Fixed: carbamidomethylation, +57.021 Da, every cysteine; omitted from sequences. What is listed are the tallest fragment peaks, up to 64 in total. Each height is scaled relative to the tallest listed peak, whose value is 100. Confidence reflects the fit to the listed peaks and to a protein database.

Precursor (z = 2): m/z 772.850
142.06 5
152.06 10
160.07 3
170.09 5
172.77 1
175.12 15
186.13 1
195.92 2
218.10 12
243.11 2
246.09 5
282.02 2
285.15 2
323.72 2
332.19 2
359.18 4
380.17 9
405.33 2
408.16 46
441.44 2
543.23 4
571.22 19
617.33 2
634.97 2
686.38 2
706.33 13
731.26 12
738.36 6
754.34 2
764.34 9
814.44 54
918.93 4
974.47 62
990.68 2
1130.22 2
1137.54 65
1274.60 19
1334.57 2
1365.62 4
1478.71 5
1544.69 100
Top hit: (fo)-NQHYCPTVNVER (confidence 0.35) or other (confidence 0.65)
Neutral mass: 1543.685 Da
Assigned peaks:
m/z 175.12: y1
m/z 243.11: a2
m/z 380.17: a3
m/z 408.16: b3
m/z 543.23: a4
m/z 571.22: b4
m/z 731.26: b5
m/z 764.34: prec-NH3²⁺
m/z 814.44: y7
m/z 974.47: y8
m/z 1137.54: y9
m/z 1274.60: y10
m/z 1544.69: prec

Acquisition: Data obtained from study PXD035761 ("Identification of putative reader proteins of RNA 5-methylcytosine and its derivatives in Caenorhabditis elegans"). Source organism: Caenorhabditis elegans. Conditions of this sample: material: whole worm lysate, RNA bait pulldown; time: gravid adult; medium: NGM plates with E. coli HB101. Protein cleavage by trypsin. Instrument: Q Exactive. Note that fragments of known charge are reported as if singly charged.